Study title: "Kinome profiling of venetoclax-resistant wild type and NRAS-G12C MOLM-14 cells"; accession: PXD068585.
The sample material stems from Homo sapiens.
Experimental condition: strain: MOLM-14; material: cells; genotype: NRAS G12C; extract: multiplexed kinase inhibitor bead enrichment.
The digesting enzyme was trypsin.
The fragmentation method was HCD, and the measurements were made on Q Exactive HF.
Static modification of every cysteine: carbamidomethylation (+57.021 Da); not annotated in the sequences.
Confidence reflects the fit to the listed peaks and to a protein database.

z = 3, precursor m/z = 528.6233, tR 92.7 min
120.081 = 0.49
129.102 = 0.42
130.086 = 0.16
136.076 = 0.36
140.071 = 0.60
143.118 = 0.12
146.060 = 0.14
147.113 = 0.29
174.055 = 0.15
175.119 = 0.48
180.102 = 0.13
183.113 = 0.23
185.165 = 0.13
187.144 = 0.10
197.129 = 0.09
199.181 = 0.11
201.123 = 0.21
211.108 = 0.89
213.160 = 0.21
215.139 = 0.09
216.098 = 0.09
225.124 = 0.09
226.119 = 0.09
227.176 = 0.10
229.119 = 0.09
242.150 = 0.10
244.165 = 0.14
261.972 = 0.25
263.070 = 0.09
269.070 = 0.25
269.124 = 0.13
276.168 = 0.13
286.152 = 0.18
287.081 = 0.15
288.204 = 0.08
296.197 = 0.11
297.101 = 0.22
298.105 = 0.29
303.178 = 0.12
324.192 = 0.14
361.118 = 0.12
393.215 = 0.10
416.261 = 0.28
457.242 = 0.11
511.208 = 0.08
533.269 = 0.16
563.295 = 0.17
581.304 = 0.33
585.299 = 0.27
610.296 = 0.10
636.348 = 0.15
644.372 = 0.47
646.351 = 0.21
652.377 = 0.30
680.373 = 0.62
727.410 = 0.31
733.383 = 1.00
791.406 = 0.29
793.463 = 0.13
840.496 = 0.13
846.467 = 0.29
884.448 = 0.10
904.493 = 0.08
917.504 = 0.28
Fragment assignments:
- y1 +R, 175.12
- y2 +Q, 303.18
- y3 +I, 416.26
- y5 +DL, 644.37
- y6 +M(+15.99), 791.41
- y7 +I, 904.49
- b2 +ER, 286.15
- b5 +PPT, 581.30
- b6 +V, 680.37
- b7 +I, 793.46
- y6-CH4SO, 727.41
- y7-CH4SO, 840.50
- b2-NH3, 269.12
- b5-H2O, 563.30
- a6, 652.38
Matches: {"ERPPTVIM(+15.99)DLIQR": "firm, 99%"}
Modified residues: oxidation on M8
Elemental formula: C68H118N20O21S
Intensity explained: 28%
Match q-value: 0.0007
From protein: Serine/threonine-protein kinase TAO2 (TAOK2, Q9UL54)
Residues: 284-296
Protein's organism: Homo sapiens
Neutral mass: 1582.848 Da